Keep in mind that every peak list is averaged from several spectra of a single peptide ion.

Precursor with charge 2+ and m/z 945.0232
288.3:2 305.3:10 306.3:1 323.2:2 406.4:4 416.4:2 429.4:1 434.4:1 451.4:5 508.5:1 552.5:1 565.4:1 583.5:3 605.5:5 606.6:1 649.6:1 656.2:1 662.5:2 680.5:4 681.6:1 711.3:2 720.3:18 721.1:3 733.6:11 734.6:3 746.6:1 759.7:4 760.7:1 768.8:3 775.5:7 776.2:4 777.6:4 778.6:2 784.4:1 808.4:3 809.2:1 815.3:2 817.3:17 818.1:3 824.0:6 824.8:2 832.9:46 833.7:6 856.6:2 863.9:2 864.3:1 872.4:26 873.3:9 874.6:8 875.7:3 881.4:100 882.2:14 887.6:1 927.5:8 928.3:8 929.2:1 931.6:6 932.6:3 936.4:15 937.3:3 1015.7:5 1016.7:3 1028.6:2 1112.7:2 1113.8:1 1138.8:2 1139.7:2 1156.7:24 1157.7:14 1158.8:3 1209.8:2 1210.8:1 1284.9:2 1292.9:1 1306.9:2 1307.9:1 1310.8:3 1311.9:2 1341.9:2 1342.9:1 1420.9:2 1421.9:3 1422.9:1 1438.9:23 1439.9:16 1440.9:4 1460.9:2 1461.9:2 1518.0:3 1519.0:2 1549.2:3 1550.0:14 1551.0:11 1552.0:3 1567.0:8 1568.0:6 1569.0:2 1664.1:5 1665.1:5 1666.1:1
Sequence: KPPQPGKPQGPPPPGGPQK (prob. 99%)
Modified residues: none
Calculated mass: 1888.0319 Da
Source protein: Acidic proline-rich protein PRP25 (P10164)
Taxon: Rattus norvegicus
Ion assignments: 583.5 (y6+); 680.5 (y7+); 777.6 (y8+); 874.6 (y9+); 931.6 (y10+); 1156.7 (y12+); 1341.9 (y14+); 1438.9 (y15+); 720.3 (y15++); 1567.0 (y16+); 1664.1 (y17+); 832.9 (y17++); 881.4 (y18++); 451.4 (b4+); 605.5 (b6+); 733.6 (b7+); 1015.7 (b10+); 1112.7 (b11+); 1209.8 (b12+); 1306.9 (b13+); 1460.9 (b15+); 1518.0 (b16+); 1421.9 (y15-NH3+); 1550.0 (y16-NH3+); 305.3 (b3-H2O+); 936.4 (parent-H2O++); 606.6 (b6+ isotope); 681.6 (y7+ isotope); 734.6 (b7+ isotope); 778.6 (y8+ isotope); 875.7 (y9+ isotope); 932.6 (y10+ isotope); 1016.7 (b10+ isotope); 1113.8 (b11+ isotope); 1157.7 (y12+ isotope); 1210.8 (b12+ isotope); 1307.9 (b13+ isotope); 1342.9 (y14+ isotope); 1422.9 (y15-NH3+ isotope); 1439.9 (y15+ isotope); 1461.9 (b15+ isotope); 1519.0 (b16+ isotope); 1551.0 (y16-NH3+ isotope); 1568.0 (y16+ isotope); 1665.1 (y17+ isotope)

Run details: Sample: Rattus norvegicus. The data were collected using CID fragmentation. MS2 resolution: low (0.5 m/z tolerance).